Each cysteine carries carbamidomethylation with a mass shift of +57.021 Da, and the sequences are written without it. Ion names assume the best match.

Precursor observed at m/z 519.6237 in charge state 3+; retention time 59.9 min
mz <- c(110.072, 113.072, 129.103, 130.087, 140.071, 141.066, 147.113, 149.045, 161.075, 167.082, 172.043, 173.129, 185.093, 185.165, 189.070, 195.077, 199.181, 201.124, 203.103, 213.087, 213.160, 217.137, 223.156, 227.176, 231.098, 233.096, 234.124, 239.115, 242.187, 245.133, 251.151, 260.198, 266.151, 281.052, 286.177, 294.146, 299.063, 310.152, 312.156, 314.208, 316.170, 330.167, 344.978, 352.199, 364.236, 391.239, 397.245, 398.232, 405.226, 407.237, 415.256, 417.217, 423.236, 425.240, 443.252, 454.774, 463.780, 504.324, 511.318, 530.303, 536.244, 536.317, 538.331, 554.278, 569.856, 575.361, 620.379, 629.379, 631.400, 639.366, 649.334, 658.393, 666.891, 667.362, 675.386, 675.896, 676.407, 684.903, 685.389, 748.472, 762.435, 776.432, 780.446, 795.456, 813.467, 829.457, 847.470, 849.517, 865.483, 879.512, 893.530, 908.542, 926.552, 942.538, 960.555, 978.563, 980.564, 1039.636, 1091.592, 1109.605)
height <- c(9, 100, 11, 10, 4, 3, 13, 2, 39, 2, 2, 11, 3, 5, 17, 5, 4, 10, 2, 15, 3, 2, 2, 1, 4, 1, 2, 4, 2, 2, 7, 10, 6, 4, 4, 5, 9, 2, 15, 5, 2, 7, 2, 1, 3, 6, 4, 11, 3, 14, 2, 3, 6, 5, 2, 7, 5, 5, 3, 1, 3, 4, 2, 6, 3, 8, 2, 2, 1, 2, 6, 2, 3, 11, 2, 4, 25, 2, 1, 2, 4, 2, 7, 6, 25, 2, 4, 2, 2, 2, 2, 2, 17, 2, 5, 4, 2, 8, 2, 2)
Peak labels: {"immonium H": 110.072, "y1-H2O": 129.103, "y1-NH3": 130.087, "y1": 147.113, "a2": 161.075, "TV-CO internal": 173.129, "VI-CO internal": 185.165, "b2": 189.070, "IL-CO internal": 199.181, "TV internal": 201.124, "ET-CO internal": 203.103, "ET-H2O internal": 213.087, "VI internal": 213.160, "LM-CO internal": 217.137, "LH-CO internal": 223.156, "IL internal": 227.176, "ET internal": 231.098, "HT internal": 239.115, "y2-H2O": 242.187, "LM internal": 245.133, "LH internal": 251.151, "y2": 260.198, "TAL internal": 286.177, "HTA internal": 310.152, "ETV-H2O internal": 312.156, "TVI internal": 314.208, "ALM internal": 316.170, "ETV internal": 330.167, "LHT internal": 352.199, "ILH internal": 364.236, "y3": 391.239, "y7-H2O^2+": 398.232, "y7^2+": 407.237, "TALM internal": 417.217, "LHTA internal": 423.236, "ETVI internal": 443.252, "y8-H2O^2+": 454.774, "y8^2+": 463.780, "y4": 504.324, "y9-H2O^2+": 511.318, "y10^2+": 569.856, "y5": 575.361, "y11^2+": 620.379, "b12^2+": 649.334, "y6-H2O": 658.393, "y12-H2O^2+": 675.896, "y6": 676.407, "y12^2+": 684.903, "y7-H2O": 795.456, "y7": 813.467, "y8-H2O": 908.542, "y8": 926.552, "y9": 1039.636}
Call: GMETVILHTALMLK 0.99
Calculated monoisotopic mass: 1555.8466 Da | Precursor error: +1.7 ppm | Neutral mass: 1555.849 Da

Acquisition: Origin (species): Homo sapiens. Ion dissociation was performed by HCD.